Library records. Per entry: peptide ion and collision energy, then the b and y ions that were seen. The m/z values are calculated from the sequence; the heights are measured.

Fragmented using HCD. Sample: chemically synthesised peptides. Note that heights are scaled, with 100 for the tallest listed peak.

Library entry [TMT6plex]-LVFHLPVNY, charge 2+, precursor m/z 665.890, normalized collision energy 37
[182.081,3] y1+
[296.124,18] y2+
[343.254,14] b1+
[363.729,60] b4++
[395.193,2] y3+
[420.271,17] b5++
[442.323,30] b2+
[468.797,5] b6++
[492.245,13] y4+
[518.331,4] b7++
[575.353,1] b8++
[589.391,100] b3+
[605.329,2] y5+
[726.450,93] b4+
[839.534,32] b5+

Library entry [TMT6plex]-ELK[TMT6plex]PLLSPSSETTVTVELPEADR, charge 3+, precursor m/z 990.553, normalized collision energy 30
[175.119,43] y1+
[415.281,29] b3++
[520.349,29] b5++
[576.891,57] b6++
[587.278,43] y5+
[620.407,100] b7++
[700.362,43] y6+
[712.450,14] b9++
[755.966,14] b10++
[820.487,57] b11++
[829.405,43] y7+
[829.555,14] b3+
[871.011,57] b12++
[921.535,57] b13++
[928.473,43] y8+
[971.069,29] b14++
[1021.593,29] b15++
[1029.521,86] y9+
[1128.589,43] y10+
[1135.648,29] b17++
[1152.776,14] b6+
[1229.637,14] y11+
[1239.808,14] b7+
[1330.685,29] y12+
[1730.844,14] y16+

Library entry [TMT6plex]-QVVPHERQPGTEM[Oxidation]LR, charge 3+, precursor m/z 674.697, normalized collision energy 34
[175.119,100] y1+
[288.203,15] y2+
[358.229,47] b1+
[395.742,28] b5++
[435.238,11] y3+
[457.297,53] b2+
[460.264,19] b6++
[538.314,85] b7++
[552.285,30] y9++
[556.366,94] b3+
[602.343,36] b8++
[679.381,9] b10++
[729.904,9] b11++
[733.862,21] y12++
[783.396,11] y13++
[790.477,11] b5+
[794.426,68] b12++
[819.403,28] y7+
[832.930,17] y14++
[867.943,21] b13++
[919.520,11] b6+
[924.485,9] b14++
[947.461,11] y8+

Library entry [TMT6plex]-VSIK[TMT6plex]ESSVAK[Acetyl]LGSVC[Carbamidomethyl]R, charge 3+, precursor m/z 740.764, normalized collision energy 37
[175.119,100] y1+
[329.239,98] b1+
[335.150,27] y2+
[416.271,47] b2+
[443.810,17] b4++
[508.331,52] b5++
[529.355,24] b3+
[551.847,46] b6++
[578.271,88] y5+
[595.363,79] b7++
[644.897,74] b8++
[680.416,80] b9++
[691.356,60] y6+
[765.469,87] b10++
[822.011,32] b11++
[846.469,36] y13++
[861.461,24] y7+
[932.498,62] y8+
[946.527,59] y15++
[1031.567,71] y9+
[1205.631,45] y11+
[1334.673,25] y12+
[1359.825,21] b9+

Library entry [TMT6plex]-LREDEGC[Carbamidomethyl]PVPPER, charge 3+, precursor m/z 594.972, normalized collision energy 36
[175.119,57] y1+
[249.637,18] y4++
[250.181,4] b2++
[304.162,2] y2+
[314.703,3] b3++
[343.254,3] b1+
[347.698,3] y6++
[372.216,70] b4++
[401.214,12] y3+
[436.737,14] b5++
[465.248,10] b6++
[498.267,100] y4+
[545.263,63] b7++
[593.790,31] b8++
[597.336,8] y5+
[643.324,43] b9++
[691.850,3] b10++
[694.388,58] y6+
[720.830,1] y12++
[743.425,4] b4+
[804.898,11] b12++
[854.419,4] y7+
[872.468,3] b5+
[911.440,13] y8+
[929.489,5] b6+
[1040.483,21] y9+
[1089.520,12] b7+
[1155.510,2] y10+
[1186.572,1] b8+
[1284.552,2] y11+
[1285.641,10] b9+

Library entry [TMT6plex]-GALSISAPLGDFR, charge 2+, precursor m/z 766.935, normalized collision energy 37
[175.119,13] y1+
[287.192,7] b1+
[322.187,100] y2+
[358.229,17] b2+
[437.214,1] y3+
[471.313,13] b3+
[494.236,1] y4+
[558.345,20] b4+
[671.429,10] b5+
[704.373,6] y6+
[758.461,16] b6+
[775.410,3] y7+
[829.498,14] b7+
[862.442,6] y8+
[975.526,3] y9+
[1039.635,1] b9+
[1062.558,6] y10+
[1175.642,3] y11+
[1211.683,9] b11+
[1246.679,2] y12+
[1358.752,1] b12+

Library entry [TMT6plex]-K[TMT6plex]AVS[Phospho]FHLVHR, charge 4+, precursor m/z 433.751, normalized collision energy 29
[156.593,1] y2++
[175.119,40] y1+
[206.127,2] y3++
[262.669,14] y4++
[294.218,2] b1++
[312.178,30] y2+
[329.736,4] b2++
[331.198,17] y5++
[379.270,8] b3++
[403.558,10] b6+++
[411.246,100] y3+
[441.253,3] b7+++
[519.962,1] b9+++
[524.330,81] y4+
[604.833,4] b6++
[661.389,4] y5+
[710.910,1] b8++

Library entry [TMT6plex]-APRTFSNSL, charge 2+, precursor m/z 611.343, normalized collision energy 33
[132.102,16] y1+
[219.134,47] y2+
[301.207,95] b1+
[328.208,16] b4++
[333.177,6] y3+
[401.742,10] b5++
[420.209,5] y4+
[445.258,13] b6++
[502.280,63] b7++
[545.796,100] b8++
[668.325,4] y6+
[802.477,5] b5+
[889.509,7] b6+
[921.479,82] y8+
[1003.552,11] b7+

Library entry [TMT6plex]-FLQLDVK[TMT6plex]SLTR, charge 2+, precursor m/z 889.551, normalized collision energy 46
[175.119,44] y1+
[276.167,11] y2+
[377.239,100] b1+
[389.251,5] y3+
[466.808,6] y6++
[476.283,9] y4+
[490.323,40] b2+
[618.381,37] b3+
[651.913,3] b7++
[695.429,3] b8++
[731.465,11] b4+
[833.541,8] y5+
[846.492,58] b5+
[932.609,63] y6+
[945.561,11] b6+
[1047.636,8] y7+
[1160.720,11] y8+
[1288.779,6] y9+
[1401.863,5] y10+

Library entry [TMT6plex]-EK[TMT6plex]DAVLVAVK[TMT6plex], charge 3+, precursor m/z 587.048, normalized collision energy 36
[358.739,4] b2++
[376.276,58] y1+
[416.252,100] b3++
[451.771,60] b4++
[475.344,43] y2+
[501.305,99] b5++
[546.381,76] y3+
[557.847,96] b6++
[607.381,52] b7++
[642.900,34] b8++
[645.450,50] y4+
[758.534,32] y5+
[831.498,6] b3+
[857.602,7] y6+
[902.535,6] b4+
[928.639,21] y7+
[1001.603,13] b5+
[1114.687,8] b6+
[1284.793,6] b8+

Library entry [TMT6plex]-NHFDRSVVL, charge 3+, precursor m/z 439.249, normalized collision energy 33
[132.102,32] y1+
[231.170,6] y2+
[241.140,8] b2++
[344.213,24] b1+
[372.187,1] b4++
[450.238,16] b5++
[481.272,21] b2+
[493.754,54] b6++
[543.288,100] b7++
[573.372,3] y5+
[592.822,28] b8++
[688.399,12] y6+
[743.367,8] b4+
[835.467,10] y7+
[1085.569,2] b7+